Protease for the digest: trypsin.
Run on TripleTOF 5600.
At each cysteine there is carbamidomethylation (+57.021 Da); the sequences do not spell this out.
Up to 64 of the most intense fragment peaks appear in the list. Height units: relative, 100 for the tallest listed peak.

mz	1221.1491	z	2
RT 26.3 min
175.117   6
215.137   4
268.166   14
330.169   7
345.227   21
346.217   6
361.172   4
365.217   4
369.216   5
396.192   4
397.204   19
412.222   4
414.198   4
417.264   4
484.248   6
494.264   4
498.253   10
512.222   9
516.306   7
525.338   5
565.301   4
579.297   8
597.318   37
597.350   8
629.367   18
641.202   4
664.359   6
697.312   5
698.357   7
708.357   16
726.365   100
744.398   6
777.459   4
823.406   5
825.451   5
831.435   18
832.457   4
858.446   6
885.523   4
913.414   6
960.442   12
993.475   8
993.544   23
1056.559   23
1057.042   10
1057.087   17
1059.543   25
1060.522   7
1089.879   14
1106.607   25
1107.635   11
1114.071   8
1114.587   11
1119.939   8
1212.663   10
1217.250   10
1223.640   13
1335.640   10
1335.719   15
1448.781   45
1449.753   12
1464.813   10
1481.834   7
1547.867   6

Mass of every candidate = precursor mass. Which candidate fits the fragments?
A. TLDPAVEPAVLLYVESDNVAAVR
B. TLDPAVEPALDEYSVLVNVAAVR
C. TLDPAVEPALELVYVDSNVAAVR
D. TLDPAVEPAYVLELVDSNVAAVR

Pick A, TLDPAVEPAVLLYVESDNVAAVR.

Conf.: 0.99
Peak identities:
* 726.365 = b7
* 1448.781 = y13
* 597.318 = b6
* 1106.607 = b11
* 1059.543 = y10
* 1056.559 = y20(2+)
* 993.544 = b10
* 345.227 = y3
* 397.204 = internal LDPA
* 629.367 = y6
* 831.435 = y8
* 708.357 = b7-H2O
* 1335.719 = y12
* 268.166 = internal PAV
* 960.442 = y9
* 1114.587 = y21(2+) M+1
* 1212.663 = p-NH3(2+)
* 498.253 = b5
* 579.297 = b6-H2O
* 1114.071 = y21(2+)
* 330.169 = b3
* 1481.834 = b14
* 858.446 = y16(2+)
* 175.117 = y1
* 744.398 = y7
* 1547.867 = y14
* 823.406 = b8
* 215.137 = b2
* 494.264 = internal PAVEP
* 565.301 = internal PAVEPA